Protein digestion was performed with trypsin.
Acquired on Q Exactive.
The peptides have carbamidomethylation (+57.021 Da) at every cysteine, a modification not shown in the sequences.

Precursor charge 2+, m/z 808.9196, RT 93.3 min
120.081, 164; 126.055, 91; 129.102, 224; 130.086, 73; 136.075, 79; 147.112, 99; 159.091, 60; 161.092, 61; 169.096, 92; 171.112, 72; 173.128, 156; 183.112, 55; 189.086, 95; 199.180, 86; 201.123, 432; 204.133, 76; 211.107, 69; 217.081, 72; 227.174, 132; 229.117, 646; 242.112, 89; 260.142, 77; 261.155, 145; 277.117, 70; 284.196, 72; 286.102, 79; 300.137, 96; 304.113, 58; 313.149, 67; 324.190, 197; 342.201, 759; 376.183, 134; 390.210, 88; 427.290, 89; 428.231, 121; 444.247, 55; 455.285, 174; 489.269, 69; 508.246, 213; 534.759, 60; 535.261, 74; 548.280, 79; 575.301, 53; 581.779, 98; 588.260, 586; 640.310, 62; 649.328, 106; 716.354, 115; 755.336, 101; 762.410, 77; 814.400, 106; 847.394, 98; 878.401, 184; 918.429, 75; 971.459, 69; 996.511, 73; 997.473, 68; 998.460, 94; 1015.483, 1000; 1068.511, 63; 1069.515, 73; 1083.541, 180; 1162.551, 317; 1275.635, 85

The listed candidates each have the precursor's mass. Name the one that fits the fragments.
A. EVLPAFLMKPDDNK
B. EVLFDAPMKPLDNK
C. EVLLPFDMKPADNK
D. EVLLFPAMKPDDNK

Option D. The counts of b and y ions that match are 9 for A, 7 for B, 10 for C and 15 for D.

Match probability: 0.99
Peak assignments: y1 = 147.112, y2 = 261.155, y3 = 376.183, y5 = 588.260, y6 = 716.354, y7 = 847.394, y8 = 918.429, y9 = 1015.483, y9(2+) = 508.246, y10 = 1162.551, y10(2+) = 581.779, y11 = 1275.635, b2 = 229.117, b3 = 342.201, b4 = 455.285, y1-18 = 129.102, y1-17 = 130.086, y9-18 = 997.473, y9-17 = 998.460, b2-18 = 211.107, b3-18 = 324.190, a2 = 201.123, a4 = 427.290, PA internal = 169.096, LL-28 internal = 199.180, LL internal = 227.174, MK internal = 260.142, PAM internal = 300.137, PAMK internal = 428.231, PAMKPD internal = 640.310, immonium F = 120.081